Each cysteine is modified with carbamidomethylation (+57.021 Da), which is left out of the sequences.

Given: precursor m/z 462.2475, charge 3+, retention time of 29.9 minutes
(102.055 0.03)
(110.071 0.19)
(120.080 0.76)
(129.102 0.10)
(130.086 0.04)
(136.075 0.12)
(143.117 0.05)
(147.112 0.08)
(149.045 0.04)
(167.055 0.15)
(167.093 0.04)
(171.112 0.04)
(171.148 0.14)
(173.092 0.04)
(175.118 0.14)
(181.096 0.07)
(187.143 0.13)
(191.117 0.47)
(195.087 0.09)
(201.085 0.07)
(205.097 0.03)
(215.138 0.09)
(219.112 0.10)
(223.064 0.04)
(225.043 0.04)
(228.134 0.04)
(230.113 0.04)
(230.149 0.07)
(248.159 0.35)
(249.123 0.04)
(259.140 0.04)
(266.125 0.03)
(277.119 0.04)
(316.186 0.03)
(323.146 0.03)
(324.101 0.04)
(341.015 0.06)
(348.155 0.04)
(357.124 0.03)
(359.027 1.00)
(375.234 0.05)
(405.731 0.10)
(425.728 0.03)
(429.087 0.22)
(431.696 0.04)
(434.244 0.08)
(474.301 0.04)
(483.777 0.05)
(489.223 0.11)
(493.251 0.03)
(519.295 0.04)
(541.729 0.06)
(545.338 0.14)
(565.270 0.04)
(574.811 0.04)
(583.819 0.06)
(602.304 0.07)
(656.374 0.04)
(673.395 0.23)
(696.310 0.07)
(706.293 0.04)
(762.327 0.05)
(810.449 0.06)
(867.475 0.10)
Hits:
1) AFEAVGHQAVVTR | secure, 99%
Chemical formula: C61H97N19O18; Theoretical neutral mass: 1383.7259 Da; Cleavages seen: 10 of 12; From protein: Imidazole glycerol phosphate synthase subunit HisH (hisH, A0A0K2G8K5); Taxon: Nitrospira moscoviensis; Precursor neutral mass: 1383.721 Da
Peaks accounted for: 120.080 = immonium F; 191.117 = a2; 673.395 = y6; 110.071 = immonium H; 545.338 = y5; 175.118 = y1; 219.112 = b2; 867.475 = y8; 405.731 = y7²⁺; 195.087 = int. GH; 434.244 = y8²⁺; 201.085 = int. EA; 583.819 = y11²⁺; 810.449 = y7; 483.777 = y9²⁺; 375.234 = y3; 143.117 = int. AV-CO; 574.811 = y11-H2O²⁺; 656.374 = y6-NH3; 249.123 = int. FE-CO; 519.295 = y10²⁺; 173.092 = int. EA-CO; 228.134 = int. AVG; 259.140 = y2-NH3; 167.093 = int. GH-CO; 474.301 = y4; 348.155 = b3; 277.119 = int. FE; 171.112 = int. AV; 102.055 = immonium E; 323.146 = int. GHQ; 266.125 = int. HQ; 425.728 = y8-NH3²⁺

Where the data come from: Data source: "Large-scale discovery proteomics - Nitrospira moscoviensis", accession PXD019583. The sample analysed here came from Nitrospira moscoviensis. Sample conditions: run type: fraction series; strain: M-1; genome: NZ_CP011801.1; material: cells; medium: NOB mineral salts medium with nitrite; setting: membrane bioreactor, steady state; extract: soluble protein fraction, high pH reversed-phase fractionated; fraction: high pH fraction 4. Digested with trypsin. The data come from Q Exactive.